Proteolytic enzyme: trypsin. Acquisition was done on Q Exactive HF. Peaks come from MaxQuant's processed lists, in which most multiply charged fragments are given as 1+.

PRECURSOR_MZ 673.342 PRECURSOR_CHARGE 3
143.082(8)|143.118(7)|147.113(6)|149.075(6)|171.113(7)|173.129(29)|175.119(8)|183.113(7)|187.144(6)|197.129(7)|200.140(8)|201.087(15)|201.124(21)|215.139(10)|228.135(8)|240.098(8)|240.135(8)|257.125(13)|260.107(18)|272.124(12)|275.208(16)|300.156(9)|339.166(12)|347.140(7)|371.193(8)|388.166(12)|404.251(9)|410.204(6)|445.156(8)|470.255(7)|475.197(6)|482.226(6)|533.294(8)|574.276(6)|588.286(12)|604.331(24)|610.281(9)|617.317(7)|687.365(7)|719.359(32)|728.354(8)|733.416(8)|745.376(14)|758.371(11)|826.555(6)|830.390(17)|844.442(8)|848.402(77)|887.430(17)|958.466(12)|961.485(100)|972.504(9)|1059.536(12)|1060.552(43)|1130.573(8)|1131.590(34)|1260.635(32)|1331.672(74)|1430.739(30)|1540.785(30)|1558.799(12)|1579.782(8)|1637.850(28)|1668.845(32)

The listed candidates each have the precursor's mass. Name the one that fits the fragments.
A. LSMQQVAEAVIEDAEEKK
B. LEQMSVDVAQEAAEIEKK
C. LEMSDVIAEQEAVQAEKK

Pick A, LSMQQVAEAVIEDAEEKK.

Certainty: confident
Interpreted peaks: 961.485 = y8, 848.402 = y7, 1331.672 = y12, 1060.552 = y9, 1131.590 = y10, 1260.635 = y11, 719.359 = y6, 1668.845 = y15-H2O, 1540.785 = y14-H2O, 1430.739 = y13, 173.129 = a2, 604.331 = y5, 201.124 = b2, 260.107 = int(MQ), 887.430 = b8, 830.390 = y7-H2O, 275.208 = y2, 201.087 = int(AE), 257.125 = int(QQ), 272.124 = int(AEA), 388.166 = int(MQQ), 588.286 = b5, 958.466 = b9, 1558.799 = y14, 404.251 = y3, 300.156 = int(VAE), 371.193 = int(VAEA), 445.156 = int(EDAE), 533.294 = y4, 200.140 = int(QV-CO), 228.135 = int(QV), 171.113 = int(VA), 183.113 = b2-H2O, 143.118 = int(VA-CO), 347.140 = int(SMQ), 147.113 = y1, 475.197 = int(SMQQ)